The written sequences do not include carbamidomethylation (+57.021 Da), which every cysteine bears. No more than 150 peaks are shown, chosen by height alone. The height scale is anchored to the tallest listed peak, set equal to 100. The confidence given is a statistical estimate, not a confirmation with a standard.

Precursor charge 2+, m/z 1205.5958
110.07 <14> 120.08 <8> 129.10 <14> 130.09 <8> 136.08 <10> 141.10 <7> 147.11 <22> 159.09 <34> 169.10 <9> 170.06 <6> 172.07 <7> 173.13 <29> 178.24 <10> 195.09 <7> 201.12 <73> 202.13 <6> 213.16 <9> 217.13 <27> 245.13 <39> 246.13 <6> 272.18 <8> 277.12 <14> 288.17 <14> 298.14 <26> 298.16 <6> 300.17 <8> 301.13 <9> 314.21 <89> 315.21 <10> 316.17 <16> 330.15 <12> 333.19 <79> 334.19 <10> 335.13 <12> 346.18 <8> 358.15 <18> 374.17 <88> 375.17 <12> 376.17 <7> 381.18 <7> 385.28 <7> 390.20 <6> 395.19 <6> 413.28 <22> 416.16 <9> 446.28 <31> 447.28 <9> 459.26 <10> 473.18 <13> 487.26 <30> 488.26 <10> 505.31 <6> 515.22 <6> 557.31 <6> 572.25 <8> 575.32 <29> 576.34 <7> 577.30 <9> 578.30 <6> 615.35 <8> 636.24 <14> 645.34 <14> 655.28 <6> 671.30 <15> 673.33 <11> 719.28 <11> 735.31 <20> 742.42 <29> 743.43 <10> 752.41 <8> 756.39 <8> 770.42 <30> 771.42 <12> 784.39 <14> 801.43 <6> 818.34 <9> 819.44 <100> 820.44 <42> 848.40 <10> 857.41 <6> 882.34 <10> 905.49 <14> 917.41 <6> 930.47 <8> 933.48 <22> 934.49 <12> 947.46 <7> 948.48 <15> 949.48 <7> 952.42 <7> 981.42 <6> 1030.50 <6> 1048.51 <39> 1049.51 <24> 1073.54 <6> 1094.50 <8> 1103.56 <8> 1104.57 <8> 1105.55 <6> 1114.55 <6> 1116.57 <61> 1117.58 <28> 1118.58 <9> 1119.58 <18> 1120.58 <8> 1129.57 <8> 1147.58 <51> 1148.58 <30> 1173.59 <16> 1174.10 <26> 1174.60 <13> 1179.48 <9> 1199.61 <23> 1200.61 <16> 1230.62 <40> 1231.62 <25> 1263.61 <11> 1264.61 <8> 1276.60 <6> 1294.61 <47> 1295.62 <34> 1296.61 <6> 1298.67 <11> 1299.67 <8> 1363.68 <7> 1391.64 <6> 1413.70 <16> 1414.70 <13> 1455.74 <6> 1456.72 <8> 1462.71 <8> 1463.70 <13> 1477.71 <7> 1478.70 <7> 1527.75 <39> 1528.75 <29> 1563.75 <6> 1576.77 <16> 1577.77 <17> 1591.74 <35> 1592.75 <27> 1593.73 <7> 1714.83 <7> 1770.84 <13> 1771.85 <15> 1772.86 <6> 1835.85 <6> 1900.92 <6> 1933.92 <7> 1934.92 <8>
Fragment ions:
- y1+, 147.11
- y2+, 333.19
- y3+, 446.28
- y4+, 575.32
- y6+, 819.44
- y7+, 948.48
- y9+, 1116.57
- y10+, 1263.61
- y12+, 1477.71
- b2+, 201.12
- b3+, 314.21
- b4+, 413.28
- b5+, 576.34
- b7+, 770.42
- b8+, 933.48
- b9+, 1048.51
- b10+, 1147.58
- b11+, 1294.61
- b13+, 1462.71
- b14+, 1591.74
- y1-H2O+, 129.10
- y1-NH3+, 130.09
- y2-NH3+, 316.17
- y4-H2O+, 557.31
- y6-H2O+, 801.43
- y7-H2O+, 930.47
- y10-CH4SO+, 1199.61
- y11-CH4SO+, 1298.67
- y11-NH3++, 673.33
- y12-CH4SO+, 1413.70
- y13-CH4SO+, 1576.77
- y15-CH4SO+, 1770.84
- y16-CH4SO+, 1933.92
- b6-H2O+, 615.35
- b7-H2O+, 752.41
- b9-H2O+, 1030.50
- b10-H2O+, 1129.57
- b11-CH4SO+, 1230.62
- b11-H2O+, 1276.60
- b14-CH4SO+, 1527.75
- b17-CH4SO+, 1900.92
- a2+, 173.13
- a4+, 385.28
- a7+, 742.42
- a8+, 905.49
- a10+, 1119.58
- a14+, 1563.75
- parent-CH4SO++, 1173.59
- int. PA-CO, 141.10
- int. PA, 169.10
- int. GH, 195.09
- int. VL, 213.16
- int. PF-CO, 217.13
- int. PF, 245.13
- int. LW-CO, 272.18
- int. FE, 277.12
- int. PAE, 298.14
- int. LW, 300.17
- int. HY, 301.13
- int. YGH, 358.15
- int. EPF, 374.17
- int. FEL, 390.20
- int. PAEP, 395.19
- int. HYD, 416.16
- int. GHYD, 473.18
- int. PFEL, 487.26
- int. HYDV, 515.22
- int. PAEPFE, 671.30
- imm(H), 110.07
- imm(F), 120.08
- imm(Y), 136.08
- imm(W), 159.09
- b2+ iso1, 202.13
- int. PF iso1, 246.13
- b3+ iso1, 315.21
- y2+ iso1, 334.19
- int. EPF iso1, 375.17
- y3+ iso1, 447.28
- int. PFEL iso1, 488.26
- a7+ iso1, 743.43
- b7+ iso1, 771.42
- y6+ iso1, 820.44
- b8+ iso1, 934.49
- y7+ iso1, 949.48
- b9+ iso1, 1049.51
- y9+ iso1, 1117.58
- y9+ iso2, 1118.58
- a10+ iso1, 1120.58
- b10+ iso1, 1148.58
- parent-CH4SO++ iso1, 1174.10
- parent-CH4SO++ iso2, 1174.60
- y10-CH4SO+ iso1, 1200.61
- b11-CH4SO+ iso1, 1231.62
- y10+ iso1, 1264.61
- b11+ iso1, 1295.62
- b11+ iso2, 1296.61
- y11-CH4SO+ iso1, 1299.67
- y12-CH4SO+ iso1, 1414.70
- b13+ iso1, 1463.70
- y12+ iso1, 1478.70
- b14-CH4SO+ iso1, 1528.75
- y13-CH4SO+ iso1, 1577.77
- b14+ iso1, 1592.75
- y15-CH4SO+ iso1, 1771.85
- y15-CH4SO+ iso2, 1772.86
- y16-CH4SO+ iso1, 1934.92
Interpretation: TVLVYGHYDVM[+15.9949]PAEPFELWK
How sure: 99%
Neutral mass: 2409.177 Da

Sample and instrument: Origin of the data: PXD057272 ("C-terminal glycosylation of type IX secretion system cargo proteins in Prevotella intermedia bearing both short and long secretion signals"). Species: Prevotella intermedia ATCC 25611 = DSM 20706. Proteins were proteolysed with trypsin. The experiment used Orbitrap Fusion Lumos as its mass spectrometer.